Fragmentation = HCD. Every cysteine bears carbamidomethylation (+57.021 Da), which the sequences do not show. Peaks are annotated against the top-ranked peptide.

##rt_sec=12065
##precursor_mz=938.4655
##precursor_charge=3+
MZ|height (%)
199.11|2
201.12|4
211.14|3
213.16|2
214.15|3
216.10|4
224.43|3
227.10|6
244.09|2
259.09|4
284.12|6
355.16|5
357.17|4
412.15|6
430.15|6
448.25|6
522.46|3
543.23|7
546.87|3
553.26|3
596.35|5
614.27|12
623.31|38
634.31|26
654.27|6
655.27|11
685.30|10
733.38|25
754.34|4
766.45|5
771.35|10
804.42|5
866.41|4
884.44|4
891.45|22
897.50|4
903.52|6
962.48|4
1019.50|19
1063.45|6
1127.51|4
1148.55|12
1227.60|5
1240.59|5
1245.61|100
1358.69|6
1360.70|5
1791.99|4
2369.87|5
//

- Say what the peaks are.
  448.25  y4+
634.31  y6+
733.38  y7+
804.42  y8+
891.45  y9+
962.48  y10+
1019.50  y11+
1148.55  y12+
1245.61  y13+
623.31  y13++
1358.69  y14+
259.09  b2+
543.23  b5+
771.35  b7+
884.44  b8+
1127.51  b10+
1240.59  b11+
1227.60  y13-H2O+
412.15  b4-H2O+
654.27  b6-H2O+
866.41  b8-H2O+
199.11  internal PE-CO
201.12  internal LS
211.14  internal LP
213.16  internal VL
216.10  internal SQ
227.10  internal PE
244.09  internal EN
284.12  internal PEG
355.16  internal PEGA
357.17  internal LDQ

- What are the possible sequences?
  1. EENGLEVLDQLSQLPEGASAVGESSVR - 99%

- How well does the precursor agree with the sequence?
  The error is +0.7 ppm relative to the theoretical m/z of 938.4648.

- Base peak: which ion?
  The ion observed at m/z 1245.61 is y13+. It represents the last 13 residues (PEGASAVGESSVR), charge 1+.

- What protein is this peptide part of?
  Charged multivesicular body protein 1a (CHMP1A, Q9HD42), residues 155 to 181.